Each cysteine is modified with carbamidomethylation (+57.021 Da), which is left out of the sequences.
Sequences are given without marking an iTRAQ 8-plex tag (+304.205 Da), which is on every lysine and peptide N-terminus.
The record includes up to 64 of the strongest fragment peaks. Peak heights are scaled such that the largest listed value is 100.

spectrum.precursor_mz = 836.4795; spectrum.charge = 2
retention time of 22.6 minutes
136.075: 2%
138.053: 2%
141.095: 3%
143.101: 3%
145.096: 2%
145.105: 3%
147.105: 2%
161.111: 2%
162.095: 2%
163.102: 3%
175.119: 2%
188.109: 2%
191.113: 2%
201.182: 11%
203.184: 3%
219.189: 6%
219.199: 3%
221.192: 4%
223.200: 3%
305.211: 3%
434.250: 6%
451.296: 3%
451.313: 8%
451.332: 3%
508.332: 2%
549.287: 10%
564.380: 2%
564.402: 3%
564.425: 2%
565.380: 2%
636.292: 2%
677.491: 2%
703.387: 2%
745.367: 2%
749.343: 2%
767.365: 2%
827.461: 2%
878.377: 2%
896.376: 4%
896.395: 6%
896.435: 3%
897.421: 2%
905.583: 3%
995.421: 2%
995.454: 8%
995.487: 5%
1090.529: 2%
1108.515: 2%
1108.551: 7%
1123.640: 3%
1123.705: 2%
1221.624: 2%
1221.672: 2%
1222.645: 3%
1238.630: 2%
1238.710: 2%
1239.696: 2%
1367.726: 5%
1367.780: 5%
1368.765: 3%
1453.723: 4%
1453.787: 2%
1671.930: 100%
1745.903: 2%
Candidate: EDSMEVILK (99%)
Calculated mass: 1670.9374 Da; Precursor error: +4.2 ppm; Explained intensity: 24%; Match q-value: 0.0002; Observed mass: 1670.944 Da; Order taken from the database: S3-M4
Assignments: y1 (451.313), y2 (564.402), y3 (677.491), y5 (905.583), y8 (1238.710), b1 (434.250), b2 (549.287), b4 (767.365), b5 (896.395), b6 (995.454), b7 (1108.551), b8 (1221.624), y8-NH3 (1221.672), b4-H2O (749.343), b5-H2O (878.377), b7-H2O (1090.529), prec-H2O 2+ (827.461), tag ion (305.211)

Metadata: The sample was obtained from Arachis hypogaea. The sample: run type: fraction series; material: shell; extract: high-pH reversed-phase peptide fraction; itraq channels: mixed treatment conditions. The protease here was trypsin. Mass spectrometer: TripleTOF 5600.